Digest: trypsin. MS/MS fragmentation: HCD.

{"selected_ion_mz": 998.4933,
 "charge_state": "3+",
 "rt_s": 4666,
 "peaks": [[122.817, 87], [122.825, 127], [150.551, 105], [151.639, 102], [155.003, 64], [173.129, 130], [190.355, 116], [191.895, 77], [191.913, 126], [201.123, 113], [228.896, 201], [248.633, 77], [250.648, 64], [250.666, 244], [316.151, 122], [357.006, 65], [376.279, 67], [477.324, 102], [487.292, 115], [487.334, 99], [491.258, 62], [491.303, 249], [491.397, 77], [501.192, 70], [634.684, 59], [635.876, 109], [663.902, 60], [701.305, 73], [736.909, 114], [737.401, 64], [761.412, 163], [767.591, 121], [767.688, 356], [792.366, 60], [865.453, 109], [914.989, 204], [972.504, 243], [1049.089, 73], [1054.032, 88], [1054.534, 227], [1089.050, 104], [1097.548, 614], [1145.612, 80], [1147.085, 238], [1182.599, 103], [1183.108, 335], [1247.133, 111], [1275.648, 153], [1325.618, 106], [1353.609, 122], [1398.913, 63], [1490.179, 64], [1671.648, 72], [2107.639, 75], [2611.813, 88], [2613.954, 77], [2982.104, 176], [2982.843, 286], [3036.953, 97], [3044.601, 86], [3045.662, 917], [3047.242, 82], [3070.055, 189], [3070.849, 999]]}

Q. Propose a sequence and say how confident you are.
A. SLDEGQAVSYDVEQSDRGPQAANVTK(+229.16)
Probability correct: 0.99

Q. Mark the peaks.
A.
a2	173.129
b2	201.123
b3	316.151
y1	376.279
y2	477.324
y10^2	635.876
b7	701.305
y12^2	736.909
y14^2	865.453
y15^2	914.989
y16^2	972.504
y17^2	1054.032
y18-17^2	1089.050
y18^2	1097.548
y19^2	1147.085
y20^2	1182.599

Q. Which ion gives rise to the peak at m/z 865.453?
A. m/z 865.453 = y14^2; the last 14 residues (EQSDRGPQAANVTK), charge 2+.

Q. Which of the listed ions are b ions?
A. b2, b3 and b7.

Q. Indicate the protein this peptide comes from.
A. Cold-shock protein (BWR10_02770, A0A0D6UDG8), residues 40 to 65.

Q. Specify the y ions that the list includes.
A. y1, y2, y10, y12, y14, y15, y16, y17, y18, y19 and y20.